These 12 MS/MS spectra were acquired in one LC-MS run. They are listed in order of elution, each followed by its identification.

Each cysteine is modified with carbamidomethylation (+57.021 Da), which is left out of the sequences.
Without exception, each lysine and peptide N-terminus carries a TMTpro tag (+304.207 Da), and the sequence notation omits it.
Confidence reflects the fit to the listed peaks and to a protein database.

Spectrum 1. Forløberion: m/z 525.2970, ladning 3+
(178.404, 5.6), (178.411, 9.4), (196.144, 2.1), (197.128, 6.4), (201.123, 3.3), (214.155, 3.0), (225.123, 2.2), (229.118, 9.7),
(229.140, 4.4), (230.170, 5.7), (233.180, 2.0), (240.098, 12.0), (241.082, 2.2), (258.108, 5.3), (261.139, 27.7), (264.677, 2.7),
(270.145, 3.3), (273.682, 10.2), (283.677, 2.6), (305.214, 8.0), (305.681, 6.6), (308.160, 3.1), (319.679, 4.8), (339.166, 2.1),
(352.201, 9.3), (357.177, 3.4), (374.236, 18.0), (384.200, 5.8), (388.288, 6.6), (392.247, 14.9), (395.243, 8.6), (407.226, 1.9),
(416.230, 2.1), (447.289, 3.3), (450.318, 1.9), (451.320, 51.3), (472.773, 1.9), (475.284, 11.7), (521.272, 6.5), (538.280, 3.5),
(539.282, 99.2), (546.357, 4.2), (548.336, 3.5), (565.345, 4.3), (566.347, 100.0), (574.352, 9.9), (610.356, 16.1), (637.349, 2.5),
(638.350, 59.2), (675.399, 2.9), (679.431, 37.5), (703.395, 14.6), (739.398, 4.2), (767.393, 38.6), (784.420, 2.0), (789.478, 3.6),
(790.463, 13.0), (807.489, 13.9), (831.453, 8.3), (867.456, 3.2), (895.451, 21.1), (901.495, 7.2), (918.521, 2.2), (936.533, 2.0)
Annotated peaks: 451.320 -> y1 | 566.347 -> y2 | 283.677 -> y2^2 | 679.431 -> y3 | 807.489 -> y4 | 936.533 -> y5 | 392.247 -> b1 | 539.282 -> b2 | 638.350 -> b3 | 767.393 -> b4 | 895.451 -> b5 | 548.336 -> y2-18 | 789.478 -> y4-18 | 790.463 -> y4-17 | 395.243 -> y4-18^2 | 918.521 -> y5-18 | 475.284 -> b2-64 | 521.272 -> b2-18 | 574.352 -> b3-64 | 703.395 -> b4-64 | 831.453 -> b5-64 | 610.356 -> a3 | 739.398 -> a4 | 867.456 -> a5 | 201.123 -> internal-VE-28 | 229.118 -> internal-VE | 240.098 -> internal-EQ-18 | 258.108 -> internal-EQ | 339.166 -> internal-VEQ-18 | 357.177 -> internal-VEQ | 305.214 -> intact tag
Candidates:
* SM(ox)VEQLDK | almost certain
Chemical formula: C55[13C]14H118N12[15N]4O22S; Bonds covered: 7 of 7; Neutral mass: 1572.869 Da

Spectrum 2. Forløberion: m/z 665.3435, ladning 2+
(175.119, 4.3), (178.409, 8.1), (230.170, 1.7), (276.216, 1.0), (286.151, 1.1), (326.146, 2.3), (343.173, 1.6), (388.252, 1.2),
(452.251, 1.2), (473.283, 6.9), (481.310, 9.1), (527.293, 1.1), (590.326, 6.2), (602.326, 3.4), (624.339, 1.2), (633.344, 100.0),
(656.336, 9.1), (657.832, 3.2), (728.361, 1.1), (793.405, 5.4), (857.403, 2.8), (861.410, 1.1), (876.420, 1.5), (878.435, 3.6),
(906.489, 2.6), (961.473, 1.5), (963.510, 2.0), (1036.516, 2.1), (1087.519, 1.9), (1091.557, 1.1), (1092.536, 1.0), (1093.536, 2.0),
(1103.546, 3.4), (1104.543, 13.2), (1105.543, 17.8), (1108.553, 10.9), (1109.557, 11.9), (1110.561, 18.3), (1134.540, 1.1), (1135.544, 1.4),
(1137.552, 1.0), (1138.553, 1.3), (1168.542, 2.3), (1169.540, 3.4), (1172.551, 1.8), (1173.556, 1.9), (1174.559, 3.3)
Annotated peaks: 175.119 -> y1 | 473.283 -> y4 | 602.326 -> y5 | 878.435 -> y7 | 452.251 -> b1 | 728.361 -> b3 | 857.403 -> b4 | 286.151 -> y2-17 | 343.173 -> y3-17 | 861.410 -> y7-17 | 793.405 -> b4-64 | 906.489 -> b5-64 | 963.510 -> b6-64 | 1137.552 -> b7-18 | 633.344 -> parent-64^2 | 656.336 -> parent-18^2 | 1138.553 -> b7-18 13C
Candidates:
* M(ox)FEELGQR | highly likely
Chemical formula: C51[13C]7H93N13[15N]2O18S; Bonds covered: 4 of 7; Neutral mass: 1328.672 Da

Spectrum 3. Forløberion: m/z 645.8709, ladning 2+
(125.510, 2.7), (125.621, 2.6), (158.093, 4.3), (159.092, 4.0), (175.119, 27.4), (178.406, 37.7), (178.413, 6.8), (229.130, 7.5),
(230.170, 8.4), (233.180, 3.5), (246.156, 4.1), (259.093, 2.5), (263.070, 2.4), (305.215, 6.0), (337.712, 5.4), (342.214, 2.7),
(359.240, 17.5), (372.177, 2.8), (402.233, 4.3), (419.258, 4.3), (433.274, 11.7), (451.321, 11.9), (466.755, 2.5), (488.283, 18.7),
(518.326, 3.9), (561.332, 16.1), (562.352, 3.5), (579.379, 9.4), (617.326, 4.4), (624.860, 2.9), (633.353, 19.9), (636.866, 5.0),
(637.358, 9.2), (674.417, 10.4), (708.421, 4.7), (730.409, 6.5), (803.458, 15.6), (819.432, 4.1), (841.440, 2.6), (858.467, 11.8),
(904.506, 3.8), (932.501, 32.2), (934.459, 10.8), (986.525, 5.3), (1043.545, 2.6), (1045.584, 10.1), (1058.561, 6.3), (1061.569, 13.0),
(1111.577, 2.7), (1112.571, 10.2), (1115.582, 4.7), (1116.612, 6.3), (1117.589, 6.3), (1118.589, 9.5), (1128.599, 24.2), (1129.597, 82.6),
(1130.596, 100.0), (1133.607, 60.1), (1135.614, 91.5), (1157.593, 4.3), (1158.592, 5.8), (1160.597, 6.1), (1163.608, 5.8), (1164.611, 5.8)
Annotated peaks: 175.119 -> y1 | 246.156 -> y2 | 359.240 -> y3 | 488.283 -> y4 | 617.326 -> y5 | 730.409 -> y6 | 858.467 -> y7 | 433.274 -> b1 | 561.332 -> b2 | 674.417 -> b3 | 803.458 -> b4 | 932.501 -> b5 | 1045.584 -> b6 | 1116.612 -> b7 | 158.093 -> y1-17 | 229.130 -> y2-17 | 342.214 -> y3-17 | 841.440 -> y7-17 | 904.506 -> a5 | 636.866 -> parent-18^2 | 637.358 -> parent-17^2 | 372.177 -> internal-LEE | 305.215 -> intact tag
Candidates:
* QQLEELAR | almost certain
Chemical formula: C49[13C]7H96N14[15N]2O18; Bonds covered: 7 of 7; Neutral mass: 1289.727 Da

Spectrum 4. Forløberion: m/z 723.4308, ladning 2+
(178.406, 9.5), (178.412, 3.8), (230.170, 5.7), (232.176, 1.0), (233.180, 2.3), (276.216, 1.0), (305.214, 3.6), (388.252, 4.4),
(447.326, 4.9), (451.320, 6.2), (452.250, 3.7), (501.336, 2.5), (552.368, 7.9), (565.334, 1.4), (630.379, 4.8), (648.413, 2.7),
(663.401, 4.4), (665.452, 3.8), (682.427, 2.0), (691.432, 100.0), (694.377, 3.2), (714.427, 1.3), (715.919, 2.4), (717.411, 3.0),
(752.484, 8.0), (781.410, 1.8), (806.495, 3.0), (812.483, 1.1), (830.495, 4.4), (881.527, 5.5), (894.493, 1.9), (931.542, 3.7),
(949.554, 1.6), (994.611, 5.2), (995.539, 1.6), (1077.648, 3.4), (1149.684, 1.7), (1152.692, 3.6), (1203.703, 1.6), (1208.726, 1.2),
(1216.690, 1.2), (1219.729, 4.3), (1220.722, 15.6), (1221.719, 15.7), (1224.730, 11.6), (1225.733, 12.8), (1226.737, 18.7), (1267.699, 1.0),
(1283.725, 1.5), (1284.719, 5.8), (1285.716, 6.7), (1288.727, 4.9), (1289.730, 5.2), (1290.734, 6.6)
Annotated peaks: 451.320 -> y1 | 552.368 -> y2 | 665.452 -> y3 | 752.484 -> y4 | 881.527 -> y5 | 994.611 -> y6 | 452.250 -> b1 | 565.334 -> b2 | 694.377 -> b3 | 781.410 -> b4 | 894.493 -> b5 | 995.539 -> b6 | 501.336 -> b2-64 | 630.379 -> b3-64 | 717.411 -> b4-64 | 830.495 -> b5-64 | 931.542 -> b6-64 | 691.432 -> parent-64^2 | 714.427 -> parent-18^2 | 305.214 -> intact tag
Candidates:
* M(ox)IESLTK | almost certain
Chemical formula: C51[13C]14H114N10[15N]4O19S; Bonds covered: 6 of 6; Neutral mass: 1444.847 Da

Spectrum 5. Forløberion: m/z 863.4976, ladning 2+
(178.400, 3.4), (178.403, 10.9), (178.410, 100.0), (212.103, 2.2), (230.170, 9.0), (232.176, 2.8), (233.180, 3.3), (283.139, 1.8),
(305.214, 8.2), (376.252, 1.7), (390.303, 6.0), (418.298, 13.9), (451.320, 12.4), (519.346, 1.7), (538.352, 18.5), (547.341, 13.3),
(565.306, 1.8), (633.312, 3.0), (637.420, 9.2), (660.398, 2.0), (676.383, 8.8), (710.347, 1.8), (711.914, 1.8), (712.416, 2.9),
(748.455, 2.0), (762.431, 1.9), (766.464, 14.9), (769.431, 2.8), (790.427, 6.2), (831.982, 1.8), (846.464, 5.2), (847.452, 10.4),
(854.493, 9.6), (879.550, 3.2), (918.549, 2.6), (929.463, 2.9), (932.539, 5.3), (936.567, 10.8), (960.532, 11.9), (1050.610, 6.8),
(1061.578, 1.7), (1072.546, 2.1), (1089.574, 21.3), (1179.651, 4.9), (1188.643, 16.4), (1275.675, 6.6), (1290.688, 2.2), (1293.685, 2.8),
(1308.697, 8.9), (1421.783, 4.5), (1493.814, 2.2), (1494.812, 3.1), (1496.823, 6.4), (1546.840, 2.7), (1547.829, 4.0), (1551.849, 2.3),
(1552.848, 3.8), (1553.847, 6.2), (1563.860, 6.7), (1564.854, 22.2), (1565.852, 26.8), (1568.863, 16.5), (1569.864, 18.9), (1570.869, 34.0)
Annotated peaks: 451.320 -> y1 | 538.352 -> y2 | 637.420 -> y3 | 766.464 -> y4 | 879.550 -> y5 | 936.567 -> y6 | 1050.610 -> y7 | 1179.651 -> y8 | 1308.697 -> y9 | 418.298 -> b1 | 547.341 -> b2 | 676.383 -> b3 | 790.427 -> b4 | 847.452 -> b5 | 960.532 -> b6 | 1089.574 -> b7 | 1188.643 -> b8 | 1275.675 -> b9 | 748.455 -> y4-18 | 918.549 -> y6-18 | 1290.688 -> y9-18 | 1072.546 -> b7-17 | 390.303 -> a1 | 519.346 -> a2 | 762.431 -> a4 | 932.539 -> a6 | 1061.578 -> a7 | 854.493 -> parent-18^2 | 305.214 -> intact tag
Candidates:
* LEENGIEVSK | almost certain
Chemical formula: C63[13C]14H130N14[15N]4O25; Bonds covered: 9 of 9; Neutral mass: 1724.981 Da

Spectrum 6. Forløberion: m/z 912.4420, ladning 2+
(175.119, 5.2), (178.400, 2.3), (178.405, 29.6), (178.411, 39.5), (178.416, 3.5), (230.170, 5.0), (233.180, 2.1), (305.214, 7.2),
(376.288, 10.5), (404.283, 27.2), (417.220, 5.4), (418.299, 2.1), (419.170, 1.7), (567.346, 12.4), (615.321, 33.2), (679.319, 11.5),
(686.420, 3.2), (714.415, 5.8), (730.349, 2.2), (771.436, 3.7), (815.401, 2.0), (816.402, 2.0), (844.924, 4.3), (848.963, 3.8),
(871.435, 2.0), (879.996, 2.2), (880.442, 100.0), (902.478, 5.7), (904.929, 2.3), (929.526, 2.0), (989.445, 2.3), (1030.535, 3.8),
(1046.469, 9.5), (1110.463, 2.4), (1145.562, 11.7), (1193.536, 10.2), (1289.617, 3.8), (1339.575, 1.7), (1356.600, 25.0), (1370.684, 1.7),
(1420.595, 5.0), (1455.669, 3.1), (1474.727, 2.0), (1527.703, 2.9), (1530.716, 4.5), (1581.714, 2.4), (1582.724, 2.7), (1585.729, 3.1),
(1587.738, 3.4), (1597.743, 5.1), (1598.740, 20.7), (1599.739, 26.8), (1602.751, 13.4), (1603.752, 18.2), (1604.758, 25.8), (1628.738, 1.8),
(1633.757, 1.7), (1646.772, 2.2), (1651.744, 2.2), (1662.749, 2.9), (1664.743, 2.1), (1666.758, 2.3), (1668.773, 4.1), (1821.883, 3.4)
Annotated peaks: 175.119 -> y1 | 679.319 -> y6 | 1110.463 -> y10 | 1420.595 -> y12 | 404.283 -> b1 | 567.346 -> b2 | 714.415 -> b3 | 771.436 -> b4 | 902.478 -> b5 | 1030.535 -> b6 | 1145.562 -> b7 | 1289.617 -> b9 | 419.170 -> y3-17 | 615.321 -> y6-64 | 730.349 -> y7-64 | 989.445 -> y9-64 | 1046.469 -> y10-64 | 1193.536 -> y11-64 | 1356.600 -> y12-64 | 1370.684 -> b10-18 | 376.288 -> a1 | 686.420 -> a3 | 880.442 -> parent-64^2 | 305.214 -> intact tag
Candidates:
* VYFGMQDGSVNM(ox)R | almost certain
Chemical formula: C72[13C]7H123N19[15N]2O24S2; Bonds covered: 9 of 12; Neutral mass: 1822.869 Da

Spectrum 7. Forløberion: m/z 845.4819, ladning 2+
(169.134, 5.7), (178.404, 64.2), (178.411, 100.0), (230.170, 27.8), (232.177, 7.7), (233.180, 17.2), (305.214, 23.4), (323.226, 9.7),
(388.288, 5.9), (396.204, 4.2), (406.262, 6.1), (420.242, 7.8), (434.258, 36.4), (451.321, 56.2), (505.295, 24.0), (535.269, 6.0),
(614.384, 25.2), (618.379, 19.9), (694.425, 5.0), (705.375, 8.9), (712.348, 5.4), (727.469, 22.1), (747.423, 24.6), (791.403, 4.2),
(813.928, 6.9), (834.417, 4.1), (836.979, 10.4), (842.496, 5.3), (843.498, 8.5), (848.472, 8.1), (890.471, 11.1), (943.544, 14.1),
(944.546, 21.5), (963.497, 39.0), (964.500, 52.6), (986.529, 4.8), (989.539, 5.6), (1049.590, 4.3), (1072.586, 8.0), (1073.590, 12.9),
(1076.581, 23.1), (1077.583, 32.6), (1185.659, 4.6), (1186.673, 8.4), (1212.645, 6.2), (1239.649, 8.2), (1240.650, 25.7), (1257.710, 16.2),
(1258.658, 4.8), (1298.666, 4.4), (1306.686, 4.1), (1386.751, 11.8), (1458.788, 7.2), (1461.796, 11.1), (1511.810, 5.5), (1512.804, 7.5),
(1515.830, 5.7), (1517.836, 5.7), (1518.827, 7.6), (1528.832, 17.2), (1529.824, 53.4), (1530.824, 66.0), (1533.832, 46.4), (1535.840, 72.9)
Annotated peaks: 451.321 -> y1 | 614.384 -> y2 | 727.469 -> y3 | 842.496 -> y4 | 943.544 -> y5 | 1072.586 -> y6 | 434.258 -> b1 | 505.295 -> b2 | 618.379 -> b3 | 747.423 -> b4 | 848.472 -> b5 | 963.497 -> b6 | 1076.581 -> b7 | 1239.649 -> b8 | 406.262 -> a1 | 305.214 -> intact tag
Candidates:
* EALETDLYK | almost certain
Chemical formula: C64[13C]14H126N12[15N]4O24; Bonds covered: 8 of 8; Neutral mass: 1688.949 Da

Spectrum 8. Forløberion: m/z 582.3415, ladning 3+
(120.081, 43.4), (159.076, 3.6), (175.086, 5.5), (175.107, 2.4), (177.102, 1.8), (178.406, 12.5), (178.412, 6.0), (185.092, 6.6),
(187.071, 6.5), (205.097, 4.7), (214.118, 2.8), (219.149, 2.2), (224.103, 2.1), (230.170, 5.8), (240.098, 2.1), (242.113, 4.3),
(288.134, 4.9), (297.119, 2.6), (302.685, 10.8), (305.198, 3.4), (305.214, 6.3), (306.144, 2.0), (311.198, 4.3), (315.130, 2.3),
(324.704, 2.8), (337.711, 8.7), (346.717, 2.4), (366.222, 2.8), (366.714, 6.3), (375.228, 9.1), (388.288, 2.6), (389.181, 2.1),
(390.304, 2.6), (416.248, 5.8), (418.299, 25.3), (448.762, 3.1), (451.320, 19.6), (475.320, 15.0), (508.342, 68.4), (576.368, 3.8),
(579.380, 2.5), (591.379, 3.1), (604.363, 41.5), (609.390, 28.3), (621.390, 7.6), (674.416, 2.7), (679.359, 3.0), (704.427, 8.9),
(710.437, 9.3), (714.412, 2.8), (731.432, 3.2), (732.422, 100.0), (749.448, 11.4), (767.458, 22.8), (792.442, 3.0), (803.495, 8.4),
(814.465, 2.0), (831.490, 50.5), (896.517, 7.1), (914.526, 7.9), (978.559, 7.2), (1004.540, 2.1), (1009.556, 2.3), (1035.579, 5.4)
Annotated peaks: 451.320 -> y1 | 508.342 -> y2 | 609.390 -> y3 | 305.198 -> y3^2 | 710.437 -> y4 | 767.458 -> y5 | 914.526 -> y6 | 418.299 -> b1 | 475.320 -> b2 | 604.363 -> b3 | 732.422 -> b4 | 831.490 -> b5 | 978.559 -> b6 | 1035.579 -> b7 | 591.379 -> y3-18 | 346.717 -> y4-18^2 | 749.448 -> y5-18 | 375.228 -> y5-18^2 | 896.517 -> y6-18 | 448.762 -> y6-18^2 | 714.412 -> b4-18 | 814.465 -> b5-17 | 390.304 -> a1 | 576.368 -> a3 | 704.427 -> a4 | 803.495 -> a5 | 159.076 -> internal-GT | 177.102 -> internal-FG-28 | 187.071 -> internal-GE | 205.097 -> internal-FG | 288.134 -> internal-FGT-18 | 297.119 -> internal-GEQ-18 | 306.144 -> internal-FGT | 315.130 -> internal-GEQ | 120.081 -> imm(F) | 305.214 -> intact tag
Candidates:
* LGEQVFGTTGK | almost certain
Chemical formula: C66[13C]14H131N15[15N]4O23; Bonds covered: 10 of 10; Neutral mass: 1744.003 Da

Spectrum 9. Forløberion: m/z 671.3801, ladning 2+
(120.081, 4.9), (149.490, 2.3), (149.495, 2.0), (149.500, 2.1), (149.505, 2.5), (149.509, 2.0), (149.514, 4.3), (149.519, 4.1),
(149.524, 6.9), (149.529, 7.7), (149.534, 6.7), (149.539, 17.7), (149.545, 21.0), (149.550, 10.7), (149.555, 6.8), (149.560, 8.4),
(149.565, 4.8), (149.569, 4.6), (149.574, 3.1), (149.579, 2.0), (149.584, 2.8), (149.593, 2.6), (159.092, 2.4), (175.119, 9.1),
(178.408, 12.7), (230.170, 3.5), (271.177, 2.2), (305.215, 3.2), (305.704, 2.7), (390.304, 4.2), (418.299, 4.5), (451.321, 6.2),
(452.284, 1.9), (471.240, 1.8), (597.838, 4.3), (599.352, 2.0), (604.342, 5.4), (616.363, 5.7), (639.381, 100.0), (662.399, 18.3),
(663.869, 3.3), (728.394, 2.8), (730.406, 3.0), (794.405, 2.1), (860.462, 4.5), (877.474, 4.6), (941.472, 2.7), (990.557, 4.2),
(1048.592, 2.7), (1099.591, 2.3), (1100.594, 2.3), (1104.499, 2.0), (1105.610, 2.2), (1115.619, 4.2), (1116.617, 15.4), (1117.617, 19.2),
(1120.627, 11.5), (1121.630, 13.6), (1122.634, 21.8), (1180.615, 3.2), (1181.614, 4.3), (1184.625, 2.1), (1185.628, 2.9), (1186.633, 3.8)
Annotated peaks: 175.119 -> y1 | 662.399 -> y5 | 418.299 -> b1 | 794.405 -> b4 | 941.472 -> b5 | 271.177 -> y2-17 | 860.462 -> y7-64 | 616.363 -> b3-64 | 730.406 -> b4-64 | 877.474 -> b5-64 | 990.557 -> b6-64 | 390.304 -> a1 | 639.381 -> parent-64^2 | 120.081 -> imm(F) | 305.215 -> intact tag
Candidates:
* LM(ox)DNFLIR | highly likely
Chemical formula: C54[13C]7H101N13[15N]2O16S; Bonds covered: 5 of 7; Neutral mass: 1340.746 Da

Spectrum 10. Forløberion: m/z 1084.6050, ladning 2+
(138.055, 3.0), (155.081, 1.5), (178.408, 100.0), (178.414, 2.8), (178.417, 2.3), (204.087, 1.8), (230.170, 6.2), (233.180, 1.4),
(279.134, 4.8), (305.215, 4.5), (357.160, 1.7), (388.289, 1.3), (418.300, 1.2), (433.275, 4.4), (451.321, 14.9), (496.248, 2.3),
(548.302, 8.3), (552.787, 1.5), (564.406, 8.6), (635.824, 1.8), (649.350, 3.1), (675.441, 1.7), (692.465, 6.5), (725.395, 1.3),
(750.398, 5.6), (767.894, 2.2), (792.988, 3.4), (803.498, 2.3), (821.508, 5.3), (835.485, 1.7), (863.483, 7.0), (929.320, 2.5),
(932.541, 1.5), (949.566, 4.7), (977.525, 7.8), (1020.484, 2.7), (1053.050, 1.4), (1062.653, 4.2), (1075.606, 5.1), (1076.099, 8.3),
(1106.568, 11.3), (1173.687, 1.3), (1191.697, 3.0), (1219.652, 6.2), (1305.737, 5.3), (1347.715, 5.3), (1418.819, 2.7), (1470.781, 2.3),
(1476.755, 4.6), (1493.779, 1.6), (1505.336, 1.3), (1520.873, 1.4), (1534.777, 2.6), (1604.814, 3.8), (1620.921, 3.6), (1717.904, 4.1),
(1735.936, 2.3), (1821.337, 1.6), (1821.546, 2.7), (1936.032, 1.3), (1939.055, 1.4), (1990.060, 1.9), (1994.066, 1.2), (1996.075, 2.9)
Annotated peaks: 451.321 -> y1 | 564.406 -> y2 | 692.465 -> y3 | 821.508 -> y4 | 949.566 -> y5 | 1062.653 -> y6 | 1191.697 -> y7 | 1305.737 -> y8 | 1418.819 -> y9 | 1620.921 -> y11 | 1735.936 -> y12 | 433.275 -> b1 | 548.302 -> b2 | 649.350 -> b3 | 750.398 -> b4 | 863.483 -> b5 | 977.525 -> b6 | 1106.568 -> b7 | 1219.652 -> b8 | 1347.715 -> b9 | 1476.755 -> b10 | 1604.814 -> b11 | 1717.904 -> b12 | 675.441 -> y3-17 | 803.498 -> y4-18 | 932.541 -> y5-17 | 1173.687 -> y7-18 | 835.485 -> a5 | 1075.606 -> parent-18^2 | 1076.099 -> parent-17^2 | 305.215 -> intact tag
Candidates:
* QDTTLNELQEQLK | almost certain
Chemical formula: C81[13C]14H160N20[15N]4O32; Bonds covered: 12 of 12; Neutral mass: 2167.195 Da

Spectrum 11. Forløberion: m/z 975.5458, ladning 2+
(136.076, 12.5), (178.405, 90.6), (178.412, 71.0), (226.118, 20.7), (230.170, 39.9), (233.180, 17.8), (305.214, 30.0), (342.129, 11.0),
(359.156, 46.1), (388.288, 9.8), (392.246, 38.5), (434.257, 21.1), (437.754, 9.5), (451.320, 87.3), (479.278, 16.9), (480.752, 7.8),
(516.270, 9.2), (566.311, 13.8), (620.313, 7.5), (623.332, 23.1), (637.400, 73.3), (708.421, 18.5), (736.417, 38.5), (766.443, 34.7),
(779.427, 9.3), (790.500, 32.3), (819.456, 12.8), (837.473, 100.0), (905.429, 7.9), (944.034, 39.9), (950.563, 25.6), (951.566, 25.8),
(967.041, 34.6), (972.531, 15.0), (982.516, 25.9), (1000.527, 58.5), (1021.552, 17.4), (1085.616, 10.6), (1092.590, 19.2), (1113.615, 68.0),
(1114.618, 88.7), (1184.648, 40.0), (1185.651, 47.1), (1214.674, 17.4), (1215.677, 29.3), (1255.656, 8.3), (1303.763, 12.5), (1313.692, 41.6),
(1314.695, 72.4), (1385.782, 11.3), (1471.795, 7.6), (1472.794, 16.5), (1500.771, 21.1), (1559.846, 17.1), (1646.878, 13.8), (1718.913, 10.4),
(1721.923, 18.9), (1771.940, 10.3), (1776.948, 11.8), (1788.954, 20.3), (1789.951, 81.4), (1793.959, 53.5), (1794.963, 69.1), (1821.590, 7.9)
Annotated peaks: 451.320 -> y1 | 637.400 -> y2 | 766.443 -> y3 | 950.563 -> y5 | 1214.674 -> y7 | 392.246 -> b1 | 479.278 -> b2 | 566.311 -> b3 | 623.332 -> b4 | 736.417 -> b5 | 1000.527 -> b7 | 1113.615 -> b8 | 1184.648 -> b9 | 1313.692 -> b10 | 819.456 -> b6-18 | 982.516 -> b7-18 | 708.421 -> a5 | 972.531 -> a7 | 1085.616 -> a8 | 967.041 -> parent-17^2 | 136.076 -> imm(Y) | 305.214 -> intact tag | 951.566 -> y5 13C | 1114.618 -> b8 13C | 1185.651 -> b9 13C
Candidates:
* SSSGLTYIAEWK | almost certain
Chemical formula: C77[13C]14H142N16[15N]4O26; Bonds covered: 10 of 11; Neutral mass: 1949.077 Da

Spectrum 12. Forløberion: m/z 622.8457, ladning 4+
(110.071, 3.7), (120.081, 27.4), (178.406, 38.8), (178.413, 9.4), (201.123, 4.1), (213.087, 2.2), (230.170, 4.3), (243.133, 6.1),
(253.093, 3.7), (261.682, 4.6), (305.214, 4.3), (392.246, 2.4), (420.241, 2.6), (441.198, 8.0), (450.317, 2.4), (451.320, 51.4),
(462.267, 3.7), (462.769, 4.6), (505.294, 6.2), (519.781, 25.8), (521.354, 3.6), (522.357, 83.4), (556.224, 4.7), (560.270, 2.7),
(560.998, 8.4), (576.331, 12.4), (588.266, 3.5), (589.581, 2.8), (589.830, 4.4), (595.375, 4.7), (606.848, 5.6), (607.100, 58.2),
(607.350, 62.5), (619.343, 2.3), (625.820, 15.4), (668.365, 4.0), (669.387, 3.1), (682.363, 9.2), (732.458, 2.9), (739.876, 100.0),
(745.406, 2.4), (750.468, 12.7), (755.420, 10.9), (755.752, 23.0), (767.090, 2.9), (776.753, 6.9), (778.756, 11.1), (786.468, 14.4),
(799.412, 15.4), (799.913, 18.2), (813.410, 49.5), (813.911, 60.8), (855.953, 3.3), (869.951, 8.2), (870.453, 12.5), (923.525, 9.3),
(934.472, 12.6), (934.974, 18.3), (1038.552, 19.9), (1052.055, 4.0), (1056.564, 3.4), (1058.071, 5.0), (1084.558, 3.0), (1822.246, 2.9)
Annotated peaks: 451.320 -> y1 | 522.357 -> y2 | 261.682 -> y2^2 | 750.468 -> y4 | 505.294 -> b2 | 576.331 -> b3 | 786.468 -> b5 | 923.525 -> b6 | 462.267 -> b6^2 | 1038.552 -> b7 | 519.781 -> b7^2 | 625.820 -> b9^2 | 682.363 -> b10^2 | 739.876 -> b11^2 | 813.410 -> b12^2 | 869.951 -> b13^2 | 934.472 -> b14^2 | 732.458 -> y4-18 | 213.087 -> internal-DP | 243.133 -> internal-LE | 253.093 -> internal-HD | 441.198 -> internal-DPDL | 588.266 -> internal-PDLDF | 110.071 -> imm(H) | 120.081 -> imm(F) | 305.214 -> intact tag | 813.911 -> b12^2 13C | 870.453 -> b13^2 13C | 934.974 -> b14^2 13C
Candidates:
* AEAPLHDPDLDFLEVAK | almost certain
Chemical formula: C101[13C]14H180N22[15N]4O34; Bonds covered: 13 of 16; Neutral mass: 2487.354 Da

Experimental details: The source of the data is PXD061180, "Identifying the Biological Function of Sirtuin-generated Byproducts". The sample was sourced from Homo sapiens. Experimental condition: strain: HCT116; material: cell lysate; extract: soluble fraction after 48-58 °C heat gradient; multiplexed treatments: water control, O-acetyl-ADP-ribose, ADP-ribose, nicotinamide, NAD, AMP (1 mM each). Digestion enzyme: trypsin. Spectra were acquired by HCD fragmentation; the instrument was Orbitrap Fusion Lumos.